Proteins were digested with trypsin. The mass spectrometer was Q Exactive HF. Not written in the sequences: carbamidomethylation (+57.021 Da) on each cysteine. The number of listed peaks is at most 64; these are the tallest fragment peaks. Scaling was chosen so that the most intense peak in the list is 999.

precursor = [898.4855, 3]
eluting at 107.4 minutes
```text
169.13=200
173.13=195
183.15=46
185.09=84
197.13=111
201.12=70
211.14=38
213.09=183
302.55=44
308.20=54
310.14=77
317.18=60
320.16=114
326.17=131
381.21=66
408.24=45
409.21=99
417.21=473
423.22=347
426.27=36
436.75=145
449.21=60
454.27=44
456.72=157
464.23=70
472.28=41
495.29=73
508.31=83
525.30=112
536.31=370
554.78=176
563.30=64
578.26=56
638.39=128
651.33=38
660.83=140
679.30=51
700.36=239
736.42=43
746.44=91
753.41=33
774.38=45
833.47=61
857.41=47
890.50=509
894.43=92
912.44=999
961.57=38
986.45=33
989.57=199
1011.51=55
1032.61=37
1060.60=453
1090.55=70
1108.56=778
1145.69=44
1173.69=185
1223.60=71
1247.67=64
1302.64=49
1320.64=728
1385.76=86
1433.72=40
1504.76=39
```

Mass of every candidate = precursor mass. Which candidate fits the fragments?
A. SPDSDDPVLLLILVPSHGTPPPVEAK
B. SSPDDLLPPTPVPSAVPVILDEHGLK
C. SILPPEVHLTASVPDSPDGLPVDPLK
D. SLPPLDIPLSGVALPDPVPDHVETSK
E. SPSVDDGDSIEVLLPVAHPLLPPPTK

D.

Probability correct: 0.99
Fragment ions:
mz,ion
912.44,y8
1108.56,y10
1320.64,y12
536.31,internal PPLDI
423.22,internal PPLD
700.36,y6
169.13,internal PV-CO
173.13,a2
213.09,internal PD
554.78,y10++
456.72,y8++
660.83,y12++
326.17,internal PLD
525.30,internal PLSGVA
197.13,internal PV
409.21,internal PDPV
894.43,y8-H2O
185.09,internal PD-CO
508.31,b5
310.14,internal PDP
1223.60,y11
201.12,b2
464.23,y4
1090.55,y10-H2O
563.30,y5
833.47,b8
317.18,y3-H2O
449.21,internal VPDH
578.26,internal PDHVE
1011.51,y9
308.20,internal LPP
679.30,internal PDHVET
1302.64,y12-H2O
183.15,internal LP-CO
454.27,internal PLSGV
736.42,b7
1433.72,y13
1504.76,y14
211.14,internal LP